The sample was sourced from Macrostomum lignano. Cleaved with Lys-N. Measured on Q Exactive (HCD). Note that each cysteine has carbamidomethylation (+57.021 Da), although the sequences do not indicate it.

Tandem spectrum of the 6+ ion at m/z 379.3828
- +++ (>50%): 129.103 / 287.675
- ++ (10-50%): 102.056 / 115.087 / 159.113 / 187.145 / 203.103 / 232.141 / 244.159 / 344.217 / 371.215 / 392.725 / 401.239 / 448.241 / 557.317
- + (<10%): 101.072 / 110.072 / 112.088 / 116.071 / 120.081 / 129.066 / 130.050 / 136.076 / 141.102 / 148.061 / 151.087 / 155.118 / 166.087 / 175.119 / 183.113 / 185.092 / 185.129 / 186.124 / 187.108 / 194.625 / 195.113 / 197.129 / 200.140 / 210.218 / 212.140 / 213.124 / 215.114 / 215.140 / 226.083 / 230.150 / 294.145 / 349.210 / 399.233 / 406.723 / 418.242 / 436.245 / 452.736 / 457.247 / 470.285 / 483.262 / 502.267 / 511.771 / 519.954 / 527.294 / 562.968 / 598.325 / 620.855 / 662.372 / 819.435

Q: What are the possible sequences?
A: {"KTLGGKEIRQETENISVRGR": 0.99}

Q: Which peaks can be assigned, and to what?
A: 287.675: y(5)²⁺, 401.239: y(7)²⁺, 102.056: Imm-E, 344.217: y(6)²⁺, 187.145: TL-CO internal, 159.113: SV-CO internal, 244.159: y(4)²⁺, 392.725: y(7)-NH3²⁺, 371.215: y(3)-NH3, 557.317: y(5)-NH3, 232.141: y(2), 457.247: y(8)-NH3²⁺, 470.285: y(4)-NH3, 112.088: Imm-R-NH3, 175.119: y(1), 215.140: TL internal, 186.124: GK internal, 230.150: b(2), 562.968: y(14)³⁺, 519.954: y(13)³⁺, 212.140: b(2)-H2O, 213.124: b(2)-NH3, 101.072: Imm-Q, 187.108: SV internal, 197.129: TL-H2O internal, 620.855: b(11)²⁺, 399.233: EIR internal, 527.294: EIRQ internal, 215.114: y(2)-NH3, 194.625: y(3)²⁺, 662.372: b(12)-H2O²⁺

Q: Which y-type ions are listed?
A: y1, y2, y3, y4, y5, y6, y7, y13 and y14.

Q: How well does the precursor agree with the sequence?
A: The calculated value is m/z 379.3815, and the resulting error is +3.4 ppm.

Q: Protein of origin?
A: Uncharacterized protein (BOX15_Mlig033824g1, A0A267DV21), residues 178 to 197; the same sequence is also encoded elsewhere (other genes: 4).